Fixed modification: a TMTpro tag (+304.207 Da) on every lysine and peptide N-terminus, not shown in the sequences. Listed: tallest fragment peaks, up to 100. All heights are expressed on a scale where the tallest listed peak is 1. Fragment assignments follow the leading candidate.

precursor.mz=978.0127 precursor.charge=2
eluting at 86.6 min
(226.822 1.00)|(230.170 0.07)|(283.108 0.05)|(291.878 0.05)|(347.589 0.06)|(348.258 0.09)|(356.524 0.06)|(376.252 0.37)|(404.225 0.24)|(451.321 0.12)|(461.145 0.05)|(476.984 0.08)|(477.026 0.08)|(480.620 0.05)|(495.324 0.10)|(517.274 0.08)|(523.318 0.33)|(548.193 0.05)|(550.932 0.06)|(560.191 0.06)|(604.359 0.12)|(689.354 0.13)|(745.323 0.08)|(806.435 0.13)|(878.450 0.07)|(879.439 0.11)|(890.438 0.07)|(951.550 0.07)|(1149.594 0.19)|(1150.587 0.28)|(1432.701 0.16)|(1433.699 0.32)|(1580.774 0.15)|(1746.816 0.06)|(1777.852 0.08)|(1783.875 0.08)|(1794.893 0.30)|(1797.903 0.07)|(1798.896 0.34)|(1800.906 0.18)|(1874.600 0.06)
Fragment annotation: 404.225 (y(3)+ +QTR), 689.354 (y(6)+ +GLD), 1149.594 (y(10)+), 1432.701 (y(13)+ +PAD), 376.252 (b(1)+ +A), 523.318 (b(2)+ +F), 806.435 (b(5)+ +PAD), 348.258 (a(1)+), 495.324 (a(2)+)
Proposed peptide: AFPADFIAEGLDQTR
Confidence: 90%
Modifications: only the fixed ones; Elemental formula: C82[13C]7H136N20[15N]2O27; Calculated mass: 1954.0121 Da; Precursor mass error: -0.6 ppm; Cleavages seen: 5 of 14; Protein: Isoleucine--tRNA ligase (ileS, Q6MKX0); Protein's organism: Bdellovibrio bacteriovorus; Order taken from the database: P3-D5, F6-E9, G10-D12, Q13-R15

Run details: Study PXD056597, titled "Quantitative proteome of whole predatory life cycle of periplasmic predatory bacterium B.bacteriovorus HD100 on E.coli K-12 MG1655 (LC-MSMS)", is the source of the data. Organism(s): Bdellovibrio bacteriovorus HD100. Conditions of this sample: strain: HD100 and K-12 MG1655; material: cell pellet; genotype: wild type; medium: Ca/HEPES buffer. Proteins were cut into peptides with trypsin. These spectra were measured on Orbitrap Fusion Lumos.